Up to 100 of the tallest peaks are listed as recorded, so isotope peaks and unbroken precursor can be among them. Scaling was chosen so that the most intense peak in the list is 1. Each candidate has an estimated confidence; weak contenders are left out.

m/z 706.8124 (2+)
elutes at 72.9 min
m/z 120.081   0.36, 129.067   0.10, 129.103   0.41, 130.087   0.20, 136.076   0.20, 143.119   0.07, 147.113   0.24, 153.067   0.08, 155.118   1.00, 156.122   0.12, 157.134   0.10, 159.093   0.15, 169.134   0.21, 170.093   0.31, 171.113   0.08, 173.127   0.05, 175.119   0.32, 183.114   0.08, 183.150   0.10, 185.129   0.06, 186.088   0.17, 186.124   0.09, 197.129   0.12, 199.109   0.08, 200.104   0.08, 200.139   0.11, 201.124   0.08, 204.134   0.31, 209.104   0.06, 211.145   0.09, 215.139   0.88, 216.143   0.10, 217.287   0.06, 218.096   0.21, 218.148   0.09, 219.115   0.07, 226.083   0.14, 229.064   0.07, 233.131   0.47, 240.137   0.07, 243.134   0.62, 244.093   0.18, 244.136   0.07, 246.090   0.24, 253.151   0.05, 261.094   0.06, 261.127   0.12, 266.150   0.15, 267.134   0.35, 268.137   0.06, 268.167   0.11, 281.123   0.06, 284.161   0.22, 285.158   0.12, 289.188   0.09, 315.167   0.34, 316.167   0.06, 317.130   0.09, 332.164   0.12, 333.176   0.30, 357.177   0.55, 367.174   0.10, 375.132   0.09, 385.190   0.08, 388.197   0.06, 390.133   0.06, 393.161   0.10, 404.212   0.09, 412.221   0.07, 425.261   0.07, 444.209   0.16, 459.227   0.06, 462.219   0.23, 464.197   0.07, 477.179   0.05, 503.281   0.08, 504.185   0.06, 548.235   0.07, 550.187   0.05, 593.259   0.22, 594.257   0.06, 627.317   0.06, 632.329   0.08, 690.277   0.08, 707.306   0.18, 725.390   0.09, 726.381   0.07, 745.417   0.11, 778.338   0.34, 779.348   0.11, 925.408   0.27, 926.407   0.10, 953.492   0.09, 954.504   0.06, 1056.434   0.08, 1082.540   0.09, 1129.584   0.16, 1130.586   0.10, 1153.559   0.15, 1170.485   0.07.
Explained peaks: 147.113 = y1 +K; 204.134 = y2 +G; 333.176 = y3 +E; 462.219 = y4 +E; 593.259 = y5 +M; 778.338 = y7 +AN; 925.408 = y8 +F; 1170.485 = y10 +NM; 243.134 = b2 +LE; 357.177 = b3 +N; 129.103 = y1-H2O; 130.087 = y1-NH3; 186.124 = y2-H2O; 315.167 = y3-H2O; 444.209 = y4-H2O; 690.277 = y6-NH3; 215.139 = a2; 375.132 = int(ENM); 390.133 = int(MEE); 393.161 = int(NMF); 464.197 = int(NMFA); 120.081 = imm. F; 216.143 = a2 iso1; 244.136 = b2 iso1; 594.257 = y5 iso1; 926.407 = y8 iso1
Candidates, best first:
1. LENMFANMEEGK	0.99
Mass error: -0.7 ppm; Explained intensity: 40%; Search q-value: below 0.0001; Source protein: Translation initiation factor IF-2 (infB, B4F2B9); Location: 700-711; Protein's organism: Proteus mirabilis; Precursor neutral mass: 1411.610 Da; Stretches of unproven order: L1-E2, A6-N7

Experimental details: The study's record names Candida albicans and Proteus mirabilis HI4320. The sample: strain: HI4320; medium: KBM cell culture medium; treatment: none (unconditioned medium); time: 5 h. Proteins were subjected to digestion with trypsin. The instrument in this experiment was Q Exactive HF.